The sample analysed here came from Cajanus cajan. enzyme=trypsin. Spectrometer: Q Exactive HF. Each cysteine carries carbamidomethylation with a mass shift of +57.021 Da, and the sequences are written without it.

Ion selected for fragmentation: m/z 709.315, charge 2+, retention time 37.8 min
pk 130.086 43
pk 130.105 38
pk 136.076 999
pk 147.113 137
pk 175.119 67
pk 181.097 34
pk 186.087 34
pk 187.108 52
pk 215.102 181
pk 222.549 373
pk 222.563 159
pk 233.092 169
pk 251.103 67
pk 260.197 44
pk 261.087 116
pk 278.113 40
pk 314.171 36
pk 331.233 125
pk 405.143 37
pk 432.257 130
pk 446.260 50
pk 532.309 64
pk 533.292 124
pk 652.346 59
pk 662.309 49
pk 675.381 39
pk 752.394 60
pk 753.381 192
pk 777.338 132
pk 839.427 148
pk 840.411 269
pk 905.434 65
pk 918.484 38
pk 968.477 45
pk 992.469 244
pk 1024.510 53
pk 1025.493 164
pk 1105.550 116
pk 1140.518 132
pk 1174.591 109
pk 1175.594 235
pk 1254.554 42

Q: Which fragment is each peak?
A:
130.09: y1-NH3
136.08: imm. Y
147.11: y1
186.09: internal-GQ
233.09: internal-YS-H2O
251.10: internal-YS
260.20: y2
261.09: b2-NH3
278.11: b2
331.23: y3
446.26: y4
533.29: y5
753.38: y7
840.41: y8
968.48: y9
1025.49: y10
1140.52: y11
1254.55: y12

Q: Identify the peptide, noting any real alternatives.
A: YNDGQSGYSN[+0.9840]AIK
Certainty: very likely, 95%
Could also be: none

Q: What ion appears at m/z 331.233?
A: The signal at m/z 331.233 is annotated y3: the last 3 residues (AIK), charge 1+.